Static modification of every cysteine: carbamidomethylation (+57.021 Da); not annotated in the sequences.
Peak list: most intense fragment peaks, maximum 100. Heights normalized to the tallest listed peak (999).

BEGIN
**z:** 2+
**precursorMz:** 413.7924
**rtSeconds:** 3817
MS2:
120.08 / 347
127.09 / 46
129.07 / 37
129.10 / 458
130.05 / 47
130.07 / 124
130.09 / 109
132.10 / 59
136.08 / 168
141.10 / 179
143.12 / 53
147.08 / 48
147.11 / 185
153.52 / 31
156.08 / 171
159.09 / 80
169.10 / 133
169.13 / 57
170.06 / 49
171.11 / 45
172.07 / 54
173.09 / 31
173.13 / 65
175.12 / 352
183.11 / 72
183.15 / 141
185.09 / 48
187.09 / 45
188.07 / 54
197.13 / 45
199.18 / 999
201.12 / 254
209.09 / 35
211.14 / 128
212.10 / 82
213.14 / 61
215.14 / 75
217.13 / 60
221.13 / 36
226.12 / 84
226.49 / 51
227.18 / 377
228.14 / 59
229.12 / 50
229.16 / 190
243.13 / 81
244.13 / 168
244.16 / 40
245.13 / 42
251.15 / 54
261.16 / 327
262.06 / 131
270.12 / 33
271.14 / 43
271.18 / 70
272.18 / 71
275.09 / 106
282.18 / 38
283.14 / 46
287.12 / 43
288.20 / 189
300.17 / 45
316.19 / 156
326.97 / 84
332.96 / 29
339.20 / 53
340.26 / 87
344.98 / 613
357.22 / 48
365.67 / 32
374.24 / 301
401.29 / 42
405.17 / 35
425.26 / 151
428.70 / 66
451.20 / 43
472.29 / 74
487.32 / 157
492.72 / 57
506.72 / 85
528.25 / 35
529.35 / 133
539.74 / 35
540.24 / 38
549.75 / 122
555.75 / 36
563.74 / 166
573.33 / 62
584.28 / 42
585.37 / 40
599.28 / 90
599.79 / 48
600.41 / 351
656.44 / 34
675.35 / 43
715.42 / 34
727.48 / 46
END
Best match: LLLILNK
Confidence: 0.60
Next best: LILILNK - 0.35
Neutral mass: 825.570 Da
Interpreted peaks, assuming the first: y1 (147.11), y2 (261.16), y3 (374.24), y4 (487.32), y4++ (244.16), y5 (600.41), b2 (227.18), b3 (340.26), y1-H2O (129.10), y1-NH3 (130.09), y2-NH3 (244.13), y3-NH3 (357.22), a2 (199.18)

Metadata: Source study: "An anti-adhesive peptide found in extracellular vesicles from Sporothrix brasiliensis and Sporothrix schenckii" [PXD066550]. Organism: Sporothrix sp. EVs lyophilized, bead-lysed in 8 M urea, reduced (DTT), alkylated (iodoacetamide), trypsin-digested, stage-tip desalted; nanoLC C18 90-min gradient on Orbitrap Exploris 480, DDA with HCD. Proteolysis: trypsin. Setup: Orbitrap Exploris 480, HCD.